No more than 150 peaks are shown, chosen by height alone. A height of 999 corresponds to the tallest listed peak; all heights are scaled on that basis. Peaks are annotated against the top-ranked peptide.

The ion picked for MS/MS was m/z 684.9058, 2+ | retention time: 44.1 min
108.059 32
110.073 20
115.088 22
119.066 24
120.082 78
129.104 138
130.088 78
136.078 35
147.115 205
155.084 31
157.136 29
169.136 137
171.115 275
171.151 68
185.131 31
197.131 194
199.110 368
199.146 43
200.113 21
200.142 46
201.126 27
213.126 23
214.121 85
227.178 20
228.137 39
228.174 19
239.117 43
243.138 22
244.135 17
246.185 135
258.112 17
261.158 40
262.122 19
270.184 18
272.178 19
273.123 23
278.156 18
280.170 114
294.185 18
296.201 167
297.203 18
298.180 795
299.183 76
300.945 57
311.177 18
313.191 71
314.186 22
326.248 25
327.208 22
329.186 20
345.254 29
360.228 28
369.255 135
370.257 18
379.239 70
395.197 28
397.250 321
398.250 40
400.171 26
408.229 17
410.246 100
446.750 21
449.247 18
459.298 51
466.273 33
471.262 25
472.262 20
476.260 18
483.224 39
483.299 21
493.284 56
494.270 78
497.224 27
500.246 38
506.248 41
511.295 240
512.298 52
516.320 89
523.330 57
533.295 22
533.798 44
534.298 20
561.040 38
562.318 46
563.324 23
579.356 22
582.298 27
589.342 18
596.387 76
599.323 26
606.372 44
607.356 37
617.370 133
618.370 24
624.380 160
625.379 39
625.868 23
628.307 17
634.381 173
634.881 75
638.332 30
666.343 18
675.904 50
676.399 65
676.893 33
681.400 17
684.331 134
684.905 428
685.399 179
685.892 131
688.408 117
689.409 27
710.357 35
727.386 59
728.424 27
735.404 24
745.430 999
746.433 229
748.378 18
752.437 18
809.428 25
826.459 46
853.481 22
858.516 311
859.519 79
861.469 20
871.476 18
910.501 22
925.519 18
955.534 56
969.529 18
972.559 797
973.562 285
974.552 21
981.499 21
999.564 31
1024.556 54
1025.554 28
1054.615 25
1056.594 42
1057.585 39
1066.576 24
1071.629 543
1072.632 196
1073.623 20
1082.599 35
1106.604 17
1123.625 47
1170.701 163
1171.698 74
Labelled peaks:
147.115: y1 +K
246.185: y2 +V
345.254: y3 +V
459.298: y4 +N
516.320: y5 +G
617.370: y6 +T
688.408: y7 +A
745.430: y8 +G
858.516: y9 +I
972.559: y10 +N
1071.629: y11 +V
1170.701: y12 +V
634.381: y13(2+) +P
199.110: b2 +TP
298.180: b3 +V
397.250: b4 +V
511.295: b5 +N
624.380: b6 +I
681.400: b7 +G
752.437: b8 +A
853.481: b9 +T
1024.556: b11 +GN
1123.625: b12 +V
129.104: y1-H2O
130.088: y1-NH3
228.174: y2-H2O
955.534: y10-NH3
625.868: y13-NH3(2+)
280.170: b3-H2O
379.239: b4-H2O
493.284: b5-H2O
494.270: b5-NH3
606.372: b6-H2O
607.356: b6-NH3
1106.604: b12-NH3
171.115: a2
270.184: a3
369.255: a4
483.299: a5
596.387: a6
675.904: parent-H2O(2+)
684.905: parent(2+)
169.136: int(PV-CO)
171.151: int(VV-CO)
197.131: int(PV)
199.146: int(VV)
200.142: int(NI-CO)
214.121: int(VN)
228.137: int(NI)
273.123: int(TGN)
296.201: int(PVV)
313.191: int(VVN)
327.208: int(VNI)
410.246: int(PVVN)
523.330: int(PVVNI)
200.113: b2 M+1
297.203: int(PVV) M+1
299.183: b3 M+1
370.257: a4 M+1
398.250: b4 M+1
512.298: b5 M+1
618.370: y6 M+1
625.379: b6 M+1
634.881: y13(2+) M+1
676.399: parent-H2O(2+) M+1
689.409: y7 M+1
746.433: y8 M+1
859.519: y9 M+1
973.562: y10 M+1
1025.554: b11 M+1
1072.632: y11 M+1
1171.698: y12 M+1
Best hit: TPVVNIGATGNVVK, high
Elemental formula: C60H105N17O19; Theoretical neutral mass: 1367.7773 Da; Precursor error: +14.4 ppm; Matched intensity: 80%; Bonds covered: 13 of 13; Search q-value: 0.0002; Precursor neutral mass: 1367.797 Da

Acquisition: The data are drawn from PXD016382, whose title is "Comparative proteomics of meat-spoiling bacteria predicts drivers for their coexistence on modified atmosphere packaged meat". Recorded for this sample: material: bacterial cells; medium: meat simulation medium; time: exponential growth phase. The digest was prepared with trypsin. Precursors were fragmented using HCD; instrument: Q Exactive HF-X.